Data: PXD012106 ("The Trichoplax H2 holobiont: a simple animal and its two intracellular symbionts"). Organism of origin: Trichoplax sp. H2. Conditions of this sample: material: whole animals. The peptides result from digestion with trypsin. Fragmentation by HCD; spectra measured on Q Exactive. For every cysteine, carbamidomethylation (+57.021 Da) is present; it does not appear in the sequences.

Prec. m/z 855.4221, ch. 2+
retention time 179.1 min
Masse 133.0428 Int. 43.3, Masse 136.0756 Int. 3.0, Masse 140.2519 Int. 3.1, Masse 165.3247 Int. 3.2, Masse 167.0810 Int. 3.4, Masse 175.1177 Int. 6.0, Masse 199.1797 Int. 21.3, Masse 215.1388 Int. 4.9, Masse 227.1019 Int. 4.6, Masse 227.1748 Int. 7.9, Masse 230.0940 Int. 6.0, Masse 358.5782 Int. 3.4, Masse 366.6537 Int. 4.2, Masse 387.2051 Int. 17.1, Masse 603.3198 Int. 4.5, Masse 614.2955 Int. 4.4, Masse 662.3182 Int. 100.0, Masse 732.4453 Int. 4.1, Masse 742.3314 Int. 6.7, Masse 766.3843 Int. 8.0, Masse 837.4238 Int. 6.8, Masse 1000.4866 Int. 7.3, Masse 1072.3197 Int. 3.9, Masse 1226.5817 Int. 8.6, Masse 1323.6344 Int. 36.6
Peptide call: LICPPEYAYGSQGVR
Posterior probability: 99%
Mods: only the fixed ones; Chemical formula: C76H116N20O23S; Monoisotopic mass: 1708.8243 Da; Precursor mass error: +3.1 ppm; Backbone bonds with an ion: 8 of 14; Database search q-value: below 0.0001; Protein match: peptidylprolyl isomerase (TRIADDRAFT_50462, B3S1U6); Neutral mass: 1708.830 Da; Stretches of unproven order: P5-E6, G10-V14
Peak assignments: 133.0428 is C(cam) immonium, 136.0756 is Y immonium, 175.1177 is y1, 199.1797 is a2, 227.1019 is internal PE, 227.1748 is b2, 387.2051 is b3, 603.3198 is y6, 662.3182 is y12++, 742.3314 is y13++, 766.3843 is y7, 837.4238 is y8, 1000.4866 is y9, 1226.5817 is y11, 1323.6344 is y12